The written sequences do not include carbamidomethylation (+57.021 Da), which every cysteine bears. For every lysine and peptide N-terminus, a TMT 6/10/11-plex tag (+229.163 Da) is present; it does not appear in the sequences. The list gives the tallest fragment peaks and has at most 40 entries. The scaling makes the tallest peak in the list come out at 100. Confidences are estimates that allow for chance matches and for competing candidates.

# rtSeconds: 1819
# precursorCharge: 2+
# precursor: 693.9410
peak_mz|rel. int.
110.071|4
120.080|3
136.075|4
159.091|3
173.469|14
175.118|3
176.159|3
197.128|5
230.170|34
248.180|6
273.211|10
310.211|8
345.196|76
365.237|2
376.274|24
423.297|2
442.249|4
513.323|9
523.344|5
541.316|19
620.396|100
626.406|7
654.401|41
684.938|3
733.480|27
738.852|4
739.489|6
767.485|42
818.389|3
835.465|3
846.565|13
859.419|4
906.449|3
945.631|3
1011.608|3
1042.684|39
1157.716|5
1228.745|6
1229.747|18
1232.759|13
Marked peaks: imm. F 120.08; internal-PV 197.13; intact tag 230.17; internal-PVL 310.21; b1+ 345.20; y1+ 376.27; internal-PVLL 423.30; b2+ 442.25; a3+ 513.32; y2+ 523.34; b3+ 541.32; y3+ 620.40; a4+ 626.41; b4+ 654.40; parent-H2O++ 684.94; y4+ 733.48; a5+ 739.49; b5+ 767.49; y5+ 846.57; y6+ 945.63; b7+ 1011.61; y7+ 1042.68
First choice: DPVLLPFK
Confidence: high
Other contenders: none in contention
Modifications: only the fixed ones; Calculated mass: 1385.8688 Da; Precursor error: -1.0 ppm; Intensity explained: 81%; Bonds covered: 7 of 7; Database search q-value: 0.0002; Protein: 1-acyl-sn-glycerol-3-phosphate acyltransferase (CTHT_0070190, G0SHJ0); Protein positions: 191-198; Species: Chaetomium thermophilum; Precursor neutral mass: 1385.867 Da

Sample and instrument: Sample origin: Thermochaetoides thermophila. The sample: strain: CGMCC 3.17990; material: mycelium; medium: CCM medium; time: 3 days growth; temperature: 30, 50 and 55 °C mixed in one TMT set; fraction: 15. enzyme=trypsin. The peptide ions were fragmented by HCD; the mass spectrometer was Q Exactive Plus.